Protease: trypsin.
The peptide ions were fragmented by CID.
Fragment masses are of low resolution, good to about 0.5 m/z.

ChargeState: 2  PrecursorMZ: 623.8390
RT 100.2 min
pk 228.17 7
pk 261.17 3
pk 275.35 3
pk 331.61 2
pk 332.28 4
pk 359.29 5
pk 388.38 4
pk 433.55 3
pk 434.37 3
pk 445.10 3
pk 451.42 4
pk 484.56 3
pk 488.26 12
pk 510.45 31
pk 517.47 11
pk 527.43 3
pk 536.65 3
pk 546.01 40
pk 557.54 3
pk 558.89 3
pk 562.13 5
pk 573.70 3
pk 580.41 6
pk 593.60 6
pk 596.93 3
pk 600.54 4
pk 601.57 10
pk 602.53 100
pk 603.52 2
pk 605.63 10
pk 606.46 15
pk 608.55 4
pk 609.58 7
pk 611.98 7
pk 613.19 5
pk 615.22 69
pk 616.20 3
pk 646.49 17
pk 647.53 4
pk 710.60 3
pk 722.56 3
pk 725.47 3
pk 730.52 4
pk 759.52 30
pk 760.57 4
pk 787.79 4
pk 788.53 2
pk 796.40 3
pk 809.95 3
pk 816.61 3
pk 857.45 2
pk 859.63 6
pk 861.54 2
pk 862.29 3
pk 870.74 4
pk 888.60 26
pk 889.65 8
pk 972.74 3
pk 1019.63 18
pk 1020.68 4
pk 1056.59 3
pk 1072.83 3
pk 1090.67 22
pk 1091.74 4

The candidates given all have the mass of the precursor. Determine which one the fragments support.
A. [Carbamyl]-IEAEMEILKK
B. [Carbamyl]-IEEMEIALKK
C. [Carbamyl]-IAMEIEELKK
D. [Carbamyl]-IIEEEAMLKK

C. Ion matches (b and y): 6 for A, 7 for B, 18 for C and 6 for D.

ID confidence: 90%
Peak annotations: 615.22 is precursor-H2O++; 546.01 is y9++; 510.45 is y8++; 759.52 is y6+; 888.60 is y7+; 1090.67 is y9+; 1019.63 is y8+; 646.49 is y5+; 488.26 is b4+; 517.47 is y4+; 601.57 is b5+; 889.65 is y7+ iso1; 228.17 is b2+; 359.29 is b3+; 730.52 is b6+; 647.53 is y5+ iso1; 1020.68 is y8+ iso1; 760.57 is y6+ iso1; 1091.74 is y9+ iso1; 388.38 is y3+; 275.35 is y2+